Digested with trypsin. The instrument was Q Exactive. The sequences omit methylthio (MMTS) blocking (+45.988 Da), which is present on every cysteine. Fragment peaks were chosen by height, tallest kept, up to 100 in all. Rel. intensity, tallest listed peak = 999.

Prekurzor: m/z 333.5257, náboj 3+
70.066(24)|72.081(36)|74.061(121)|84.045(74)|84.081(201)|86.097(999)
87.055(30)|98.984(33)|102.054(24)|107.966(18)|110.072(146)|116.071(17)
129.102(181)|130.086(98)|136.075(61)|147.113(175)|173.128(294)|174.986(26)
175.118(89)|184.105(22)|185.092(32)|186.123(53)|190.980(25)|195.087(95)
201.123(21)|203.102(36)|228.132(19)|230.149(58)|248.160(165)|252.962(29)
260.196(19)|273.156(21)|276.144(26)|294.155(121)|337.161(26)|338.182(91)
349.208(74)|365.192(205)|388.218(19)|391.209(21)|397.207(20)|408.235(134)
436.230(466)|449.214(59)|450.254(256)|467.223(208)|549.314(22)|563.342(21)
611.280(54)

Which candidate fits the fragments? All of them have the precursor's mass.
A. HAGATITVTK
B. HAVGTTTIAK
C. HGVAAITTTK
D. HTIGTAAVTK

The answer is HGVAAITTTK, option C.

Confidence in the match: very strong
Interpreted peaks: 86.097: imm. L/I, 436.230: b5, 450.254: y4, 365.192: b4, 84.081: imm. K-NH3, 129.102: y1-H2O, 147.113: y1, 248.160: y2, 110.072: imm. H, 408.235: a5, 294.155: b3, 74.061: y1²⁺, 130.086: y1-NH3, 195.087: b2, 349.208: y3, 230.149: y2-H2O, 72.081: imm. V, 203.102: TT internal, 185.092: TT-H2O internal, 276.144: b3-H2O, 549.314: b6, 563.342: y5, 228.132: GVA internal, 116.071: y2-NH3²⁺